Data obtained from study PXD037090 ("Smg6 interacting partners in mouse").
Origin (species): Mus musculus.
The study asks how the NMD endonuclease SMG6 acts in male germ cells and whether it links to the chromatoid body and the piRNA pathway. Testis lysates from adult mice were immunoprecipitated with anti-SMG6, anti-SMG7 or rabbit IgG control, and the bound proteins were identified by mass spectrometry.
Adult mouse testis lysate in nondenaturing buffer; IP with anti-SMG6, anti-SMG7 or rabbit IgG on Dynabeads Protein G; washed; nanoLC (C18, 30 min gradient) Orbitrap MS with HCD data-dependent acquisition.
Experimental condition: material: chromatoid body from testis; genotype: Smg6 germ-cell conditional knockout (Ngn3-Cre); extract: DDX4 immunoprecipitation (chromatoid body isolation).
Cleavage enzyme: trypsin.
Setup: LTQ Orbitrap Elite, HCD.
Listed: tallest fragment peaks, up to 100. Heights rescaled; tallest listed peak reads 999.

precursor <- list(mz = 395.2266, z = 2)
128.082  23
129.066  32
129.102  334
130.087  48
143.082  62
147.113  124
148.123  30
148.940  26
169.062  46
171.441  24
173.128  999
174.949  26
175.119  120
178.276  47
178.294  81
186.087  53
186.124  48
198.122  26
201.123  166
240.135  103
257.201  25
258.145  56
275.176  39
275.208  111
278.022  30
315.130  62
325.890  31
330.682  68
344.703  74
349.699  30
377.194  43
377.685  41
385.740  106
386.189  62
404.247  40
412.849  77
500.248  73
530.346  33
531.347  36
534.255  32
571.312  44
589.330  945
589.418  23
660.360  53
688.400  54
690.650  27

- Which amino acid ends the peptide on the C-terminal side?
  Lysine, symbol K.

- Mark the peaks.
  y1-H2O 129.102, y1-NH3 130.087, y1 147.113, a2 173.128, int(GQ) 186.087, b2 201.123, b3-H2O 240.135, b3 258.145, y2 275.208, int(GQE) 315.130, y6^2+ 344.703, y3 404.247, y5 589.330, y6 688.400

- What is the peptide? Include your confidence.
  TVGQEKK
Probability: 99%